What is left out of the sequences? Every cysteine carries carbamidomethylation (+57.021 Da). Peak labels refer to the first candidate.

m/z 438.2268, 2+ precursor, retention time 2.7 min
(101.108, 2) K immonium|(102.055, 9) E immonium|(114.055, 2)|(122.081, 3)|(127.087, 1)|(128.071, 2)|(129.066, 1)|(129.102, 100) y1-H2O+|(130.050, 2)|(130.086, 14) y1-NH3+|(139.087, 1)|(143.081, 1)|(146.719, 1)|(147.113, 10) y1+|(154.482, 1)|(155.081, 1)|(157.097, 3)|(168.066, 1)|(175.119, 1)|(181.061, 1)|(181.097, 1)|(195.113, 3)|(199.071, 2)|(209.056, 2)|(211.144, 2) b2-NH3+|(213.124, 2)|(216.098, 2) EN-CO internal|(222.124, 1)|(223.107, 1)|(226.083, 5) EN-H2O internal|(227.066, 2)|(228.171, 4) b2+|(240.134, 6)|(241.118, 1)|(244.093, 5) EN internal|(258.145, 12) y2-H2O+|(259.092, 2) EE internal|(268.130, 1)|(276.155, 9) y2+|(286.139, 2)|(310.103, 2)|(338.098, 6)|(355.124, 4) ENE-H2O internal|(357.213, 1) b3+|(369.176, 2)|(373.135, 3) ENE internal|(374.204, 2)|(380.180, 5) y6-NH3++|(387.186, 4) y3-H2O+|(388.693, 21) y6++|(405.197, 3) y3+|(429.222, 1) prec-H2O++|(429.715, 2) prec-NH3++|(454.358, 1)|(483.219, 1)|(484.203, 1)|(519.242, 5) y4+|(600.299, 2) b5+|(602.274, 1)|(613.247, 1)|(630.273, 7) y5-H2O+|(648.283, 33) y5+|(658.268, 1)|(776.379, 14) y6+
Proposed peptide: VKENEEK - 99%
PTMs: none | Formula: C36H62N10O15 | Mass error: -0.6 ppm | Cleavages seen: 6 of 6 | Order taken from the database: none

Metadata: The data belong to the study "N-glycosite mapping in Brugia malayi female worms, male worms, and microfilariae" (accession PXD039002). Organism of origin: Brugia malayi. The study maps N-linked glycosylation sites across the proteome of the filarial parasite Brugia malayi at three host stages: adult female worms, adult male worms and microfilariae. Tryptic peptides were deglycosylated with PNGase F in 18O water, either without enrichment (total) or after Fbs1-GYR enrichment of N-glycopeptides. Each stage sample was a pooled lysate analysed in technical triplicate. Sample conditions: material: whole worms; time: adult male; treatment: PNGase F deglycosylation in 18O water; extract: total tryptic peptides (no enrichment). The proteins were cleaved with trypsin. Data were collected on Q Exactive.